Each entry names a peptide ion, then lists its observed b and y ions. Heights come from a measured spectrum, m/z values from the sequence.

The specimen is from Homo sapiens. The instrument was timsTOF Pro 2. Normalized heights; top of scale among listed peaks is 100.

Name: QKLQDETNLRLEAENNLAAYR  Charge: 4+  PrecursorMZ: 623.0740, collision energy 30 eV
[338.182,46.1] "y2" / [354.195,29.0] "y6++" / [409.219,70.4] "y3" / [411.217,27.1] "y7++" / [480.257,100.0] "y4"
[593.341,38.9] "y5" / [613.330,18.7] "b5" / [632.320,19.3] "y11++" / [670.370,8.1] "b11++" / [707.383,6.5] "y6"
[710.371,28.3] "y12++" / [734.891,19.3] "b12++" / [742.373,16.8] "b6" / [770.410,10.9] "b13++" / [821.426,23.0] "y7"
[834.931,25.5] "b14++" / [843.421,22.7] "b7" / [874.458,7.5] "y15++" / [891.953,61.4] "b15++" / [948.974,42.4] "b16++"
[950.469,14.3] "y8" / [996.493,12.2] "y17++" / [1005.516,17.1] "b17++"

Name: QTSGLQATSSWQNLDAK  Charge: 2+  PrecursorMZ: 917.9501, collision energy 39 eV
[230.114,83.2] "b2" / [333.177,61.8] "y3" / [374.167,100.0] "b4" / [487.251,55.1] "b5" / [560.304,44.9] "y5"
[686.347,40.5] "b7" / [688.362,22.5] "y6" / [787.394,24.7] "b8" / [874.427,69.7] "b9" / [874.442,39.3] "y7"
[961.458,13.5] "b10" / [961.474,37.1] "y8" / [1048.506,46.1] "y9" / [1147.538,42.7] "b11" / [1149.553,51.7] "y10"
[1220.591,24.7] "y11" / [1275.596,52.8] "b12" / [1348.649,49.4] "y12" / [1518.755,23.6] "y14" / [1605.787,55.1] "y15"

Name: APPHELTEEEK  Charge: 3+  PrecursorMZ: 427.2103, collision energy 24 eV
[276.155,11.0] "y2" / [403.209,13.1] "b4" / [405.198,9.5] "y3" / [507.741,21.6] "y8++" / [532.251,4.7] "b5"
[534.241,25.8] "y4" / [556.267,86.0] "y9++" / [604.793,100.0] "y10++" / [635.288,43.8] "y5" / [645.336,8.2] "b6"
[746.383,17.1] "b7" / [748.372,24.1] "y6" / [877.415,15.6] "y7" / [1004.468,4.4] "b9" / [1014.474,20.7] "y8"
[1111.527,5.5] "y9"

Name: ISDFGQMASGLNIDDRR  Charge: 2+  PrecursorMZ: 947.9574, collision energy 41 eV
[316.150,29.6] "b3" / [331.220,100.0] "y2" / [446.247,56.8] "y3" / [561.274,37.0] "y4" / [648.299,69.1] "b6"
[779.339,35.8] "b7" / [850.376,60.5] "b8" / [1045.538,28.4] "y9" / [1107.514,48.1] "b11" / [1564.695,37.0] "b15"

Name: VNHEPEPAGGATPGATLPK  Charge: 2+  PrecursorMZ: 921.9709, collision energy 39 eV
[244.166,25.9] "y2" / [351.178,100.0] "b3" / [480.220,83.5] "b4" / [683.409,62.4] "y7" / [706.315,28.2] "b6"
[784.456,44.7] "y8" / [874.405,80.0] "b8" / [969.536,51.8] "y11" / [1040.573,27.1] "y12" / [1059.485,27.1] "b11"
[1137.626,38.8] "y13" / [1160.533,44.7] "b12" / [1363.722,11.8] "y15" / [1599.776,95.3] "b17"

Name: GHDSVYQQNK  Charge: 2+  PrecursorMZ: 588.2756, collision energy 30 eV
[195.088,79.8] "b2" / [261.156,74.2] "y2" / [389.214,48.3] "y3" / [397.147,11.2] "b4" / [496.215,47.2] "b5"
[517.273,88.8] "y4" / [659.278,55.1] "b6" / [680.336,14.6] "y5" / [779.405,51.7] "y6" / [787.337,44.9] "b7"
[866.437,66.3] "y7" / [915.396,36.0] "b8" / [981.464,100.0] "y8" / [1029.438,73.0] "b9"

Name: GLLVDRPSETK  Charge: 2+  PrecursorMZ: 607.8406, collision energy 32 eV
[248.160,100.0] "y2" / [284.197,34.5] "b3" / [377.203,40.8] "y3" / [498.292,16.2] "b5" / [561.288,29.6] "y5"
[654.393,59.9] "b6" / [717.389,90.9] "y6" / [832.416,83.8] "y7" / [931.484,74.7] "y8" / [967.521,68.3] "b9"
[1044.568,76.1] "y9" / [1068.568,40.1] "b10"

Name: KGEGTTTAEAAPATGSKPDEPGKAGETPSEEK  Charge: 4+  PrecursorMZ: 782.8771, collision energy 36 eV
[438.209,81.8] "b9++" / [473.235,52.0] "b5" / [473.727,66.9] "b10++" / [474.219,43.5] "y9++" / [492.230,31.8] "y4"
[509.246,42.2] "b11++" / [538.267,7.1] "y10++" / [557.772,36.4] "b12++" / [574.283,63.0] "b6" / [589.283,42.8] "y5"
[593.291,39.6] "b13++" / [615.304,96.8] "y12++" / [672.326,29.2] "b15++" / [675.331,21.4] "b7" / [679.825,22.1] "y13++"
[690.330,49.3] "y6" / [746.368,26.0] "b8" / [779.889,40.3] "b17++" / [785.865,55.9] "y15++" / [819.373,18.2] "y7"
[849.913,32.5] "y16++" / [875.411,41.6] "b9" / [876.395,14.9] "y8" / [885.929,29.9] "b19++" / [893.429,39.6] "y17++"
[921.939,37.7] "y18++" / [946.448,46.1] "b10" / [947.432,53.9] "y9" / [950.450,43.5] "b20++" / [972.463,49.3] "y19++"
[1007.982,13.6] "y20++" / [1017.485,35.7] "b11" / [1027.487,34.4] "b22++" / [1056.508,100.0] "y21++" / [1075.527,17.5] "y10"
[1091.535,39.6] "b23++" / [1092.027,22.1] "y22++" / [1185.575,42.8] "b13" / [1192.067,33.8] "y24++" / [1220.085,29.9] "b26++"